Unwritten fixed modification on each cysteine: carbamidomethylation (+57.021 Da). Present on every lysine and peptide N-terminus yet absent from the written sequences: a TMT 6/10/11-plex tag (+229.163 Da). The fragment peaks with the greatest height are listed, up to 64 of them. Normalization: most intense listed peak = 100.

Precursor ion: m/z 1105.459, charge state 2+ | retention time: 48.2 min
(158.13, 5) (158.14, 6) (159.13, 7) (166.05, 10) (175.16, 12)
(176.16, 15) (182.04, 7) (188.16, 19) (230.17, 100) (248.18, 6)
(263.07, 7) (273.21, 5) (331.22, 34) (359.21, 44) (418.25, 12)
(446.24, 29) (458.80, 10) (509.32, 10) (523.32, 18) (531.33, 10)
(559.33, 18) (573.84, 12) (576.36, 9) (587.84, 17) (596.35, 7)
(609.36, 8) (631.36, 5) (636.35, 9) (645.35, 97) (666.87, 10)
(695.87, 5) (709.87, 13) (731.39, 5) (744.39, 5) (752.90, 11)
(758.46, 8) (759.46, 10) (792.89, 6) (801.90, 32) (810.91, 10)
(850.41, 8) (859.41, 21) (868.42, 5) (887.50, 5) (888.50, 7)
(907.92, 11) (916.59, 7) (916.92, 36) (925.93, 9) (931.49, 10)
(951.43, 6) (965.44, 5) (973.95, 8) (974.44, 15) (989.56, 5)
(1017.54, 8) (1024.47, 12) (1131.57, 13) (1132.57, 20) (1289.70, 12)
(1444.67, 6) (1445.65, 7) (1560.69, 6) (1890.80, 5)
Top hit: ESLKEEDES(+79.97)DDDNM(+15.99)
Chance of being right: 99%
Mods: phosphorylation on S9 and oxidation on M14
Monoisotopic mass: 2208.9023 Da
Matched intensity: 55%
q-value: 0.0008
From protein: Proteasome subunit alpha type-3 (PSMA3, P25788)
Organism: Homo sapiens
Observed mass: 2208.903 Da
Fragment matches: 166.05 (y1) | 359.21 (b1) | 446.24 (b2) | 559.33 (b3) | 916.59 (b4) | 1289.70 (b7) | 645.35 (b7^2+) | 709.87 (b8^2+) | 263.07 (y2-NH3) | 636.35 (b7-H2O^2+) | 744.39 (b9-H3PO4^2+) | 801.90 (b10-H3PO4^2+) | 859.41 (b11-H3PO4^2+) | 916.92 (b12-H3PO4^2+) | 973.95 (b13-H3PO4^2+) | 331.22 (a1) | 418.25 (a2) | 531.33 (a3) | 230.17 (tag ion)

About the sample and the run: Sample: Homo sapiens. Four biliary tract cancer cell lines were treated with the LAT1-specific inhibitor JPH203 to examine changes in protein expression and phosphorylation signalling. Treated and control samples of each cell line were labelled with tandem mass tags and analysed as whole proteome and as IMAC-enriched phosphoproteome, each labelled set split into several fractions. Recorded for this sample: strain: KKU-100; material: biliary tract cancer cells; extract: IMAC phosphopeptide enrichment. Proteins were cut into peptides with trypsin. Acquisition was done on Q Exactive.